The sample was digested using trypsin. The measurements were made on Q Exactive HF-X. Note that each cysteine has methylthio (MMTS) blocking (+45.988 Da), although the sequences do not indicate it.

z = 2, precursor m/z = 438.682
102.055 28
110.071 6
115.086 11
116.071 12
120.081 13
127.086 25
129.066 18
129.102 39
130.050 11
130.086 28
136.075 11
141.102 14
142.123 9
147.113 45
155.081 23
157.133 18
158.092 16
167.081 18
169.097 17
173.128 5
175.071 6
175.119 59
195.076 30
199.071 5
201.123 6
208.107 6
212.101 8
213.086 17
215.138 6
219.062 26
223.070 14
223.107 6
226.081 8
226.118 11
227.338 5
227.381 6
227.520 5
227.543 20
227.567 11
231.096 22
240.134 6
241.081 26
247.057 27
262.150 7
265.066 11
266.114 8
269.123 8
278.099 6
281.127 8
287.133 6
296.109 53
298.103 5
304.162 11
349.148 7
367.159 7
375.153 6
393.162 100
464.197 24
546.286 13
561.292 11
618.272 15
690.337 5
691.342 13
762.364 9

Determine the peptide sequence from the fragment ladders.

The neutral mass is 875.349 Da for the 2+ precursor at m/z 438.682.

Here is the y series, read from the C-terminus and starting from water plus a proton (19.018):
y1 147.113: +128.095 = K
y2 296.109: +148.996 = C(+45.99)
y3 393.162: +97.053 = P
y4 464.197: +71.035 = A
y6 618.272: +154.075 = a mass that would fit G + P
Remainder from the last y ion to MH+: 258.08 = possibly E + E

From these steps alone: (258.08 Da)(154.075 Da)APCK.

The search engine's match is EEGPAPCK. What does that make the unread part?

Gap 258.08 -> EE (258.085)
Gap 154.075 -> GP (154.074)
The whole peptide comes to 875.352 Da, against 875.349 measured.

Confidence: almost certain
Marked peaks: y1 (147.11); y2 (296.11); y3 (393.16); y4 (464.20); y5²⁺ (281.13); y6 (618.27); y1-H2O (129.10); y1-NH3 (130.09); y2-H2O (278.10); y3-H2O (375.15); b2-H2O (241.08); b3-H2O (298.10); a1 (102.06); a2 (231.10); int(GPA) (226.12)